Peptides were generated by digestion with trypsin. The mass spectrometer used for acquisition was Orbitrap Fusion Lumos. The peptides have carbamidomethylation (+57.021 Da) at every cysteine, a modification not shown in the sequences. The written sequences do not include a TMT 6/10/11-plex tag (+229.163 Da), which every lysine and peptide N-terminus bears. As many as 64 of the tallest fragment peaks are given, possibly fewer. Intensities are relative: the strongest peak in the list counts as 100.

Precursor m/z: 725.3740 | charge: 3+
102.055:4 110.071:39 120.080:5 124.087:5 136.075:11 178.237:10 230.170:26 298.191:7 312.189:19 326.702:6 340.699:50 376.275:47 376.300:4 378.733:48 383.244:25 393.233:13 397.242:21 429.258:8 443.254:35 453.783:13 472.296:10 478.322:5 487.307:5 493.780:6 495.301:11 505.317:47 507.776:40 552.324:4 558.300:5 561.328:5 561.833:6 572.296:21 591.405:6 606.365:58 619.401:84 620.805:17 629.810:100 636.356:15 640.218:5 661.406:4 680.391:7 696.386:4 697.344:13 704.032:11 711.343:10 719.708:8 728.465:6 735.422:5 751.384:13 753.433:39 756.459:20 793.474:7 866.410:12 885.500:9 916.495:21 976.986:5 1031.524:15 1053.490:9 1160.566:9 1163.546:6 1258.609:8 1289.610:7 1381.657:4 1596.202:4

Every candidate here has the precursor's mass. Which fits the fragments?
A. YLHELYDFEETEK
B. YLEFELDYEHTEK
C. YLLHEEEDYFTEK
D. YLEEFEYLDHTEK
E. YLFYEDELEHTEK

C - YLLHEEEDYFTEK. b and y ions with a match: 8 for A, 4 for B, 19 for C, 4 for D and 4 for E.

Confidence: firm
Fragment matches: 102.055 = Imm-E, 110.071 = Imm-H, 120.080 = Imm-F, 136.075 = Imm-Y, 230.170 = cleaved tag, 376.275 = y1, 378.733 = b4 2+, 393.233 = b1, 443.254 = b5 2+, 478.322 = a2, 487.307 = y2-H2O, 505.317 = y2, 507.776 = b6 2+, 572.296 = b7 2+, 591.405 = a3, 606.365 = y3, 619.401 = b3, 620.805 = b8-H2O 2+, 629.810 = b8 2+, 711.343 = b9 2+, 728.465 = a4, 735.422 = y4-H2O, 753.433 = y4, 756.459 = b4, 885.500 = b5, 916.495 = y5, 1031.524 = y6, 1160.566 = y7, 1258.609 = b8, 1289.610 = y8